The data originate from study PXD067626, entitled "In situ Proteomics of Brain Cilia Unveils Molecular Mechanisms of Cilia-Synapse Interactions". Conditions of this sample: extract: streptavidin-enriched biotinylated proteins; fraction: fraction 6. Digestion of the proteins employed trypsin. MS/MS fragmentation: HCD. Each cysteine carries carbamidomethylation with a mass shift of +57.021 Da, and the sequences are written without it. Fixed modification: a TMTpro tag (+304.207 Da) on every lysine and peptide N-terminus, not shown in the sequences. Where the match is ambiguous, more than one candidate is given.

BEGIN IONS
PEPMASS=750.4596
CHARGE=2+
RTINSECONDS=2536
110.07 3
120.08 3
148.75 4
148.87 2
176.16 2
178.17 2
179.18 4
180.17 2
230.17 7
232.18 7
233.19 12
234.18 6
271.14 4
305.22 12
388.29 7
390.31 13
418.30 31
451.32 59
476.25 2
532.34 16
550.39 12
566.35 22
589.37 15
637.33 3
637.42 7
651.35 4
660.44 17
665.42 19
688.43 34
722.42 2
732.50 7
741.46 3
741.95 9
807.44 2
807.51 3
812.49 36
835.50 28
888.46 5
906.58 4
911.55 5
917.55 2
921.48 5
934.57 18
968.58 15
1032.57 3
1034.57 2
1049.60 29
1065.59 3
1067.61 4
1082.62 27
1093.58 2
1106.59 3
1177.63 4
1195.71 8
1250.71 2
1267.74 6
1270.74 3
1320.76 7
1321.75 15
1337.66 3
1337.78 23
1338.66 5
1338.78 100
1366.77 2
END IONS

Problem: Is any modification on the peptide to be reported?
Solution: No, there is none to report.

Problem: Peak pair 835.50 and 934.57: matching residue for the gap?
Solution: Measured gap 99.07 versus residue mass 99.07: a match to valine (V).

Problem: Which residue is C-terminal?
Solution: K, lysine.

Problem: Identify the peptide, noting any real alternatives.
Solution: INGVFVDK
Probability correct: 99%

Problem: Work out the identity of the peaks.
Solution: 451.32 y1 | 566.35 y2 | 665.42 y3 | 812.49 y4 | 911.55 y5 | 968.58 y6 | 1082.62 y7 | 418.30 b1 | 532.34 b2 | 589.37 b3 | 688.43 b4 | 835.50 b5 | 934.57 b6 | 1049.60 b7 | 1065.59 y7-17 | 917.55 b6-17 | 1032.57 b7-17 | 390.31 a1 | 660.44 a4 | 807.51 a5 | 906.58 a6 | 741.46 precursor-18^2 | 741.95 precursor-17^2 | 271.14 int. NGV | 120.08 imm(F) | 305.22 tag ion

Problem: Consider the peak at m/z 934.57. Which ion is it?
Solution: The peak at m/z 934.57 belongs to b6, i.e. the first 6 residues (INGVFV), charge 1+.

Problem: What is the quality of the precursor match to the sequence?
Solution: The deviation from the calculated m/z of 750.4575 is +2.8 ppm.

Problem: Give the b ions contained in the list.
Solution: b1, b2, b3, b4, b5, b6 and b7.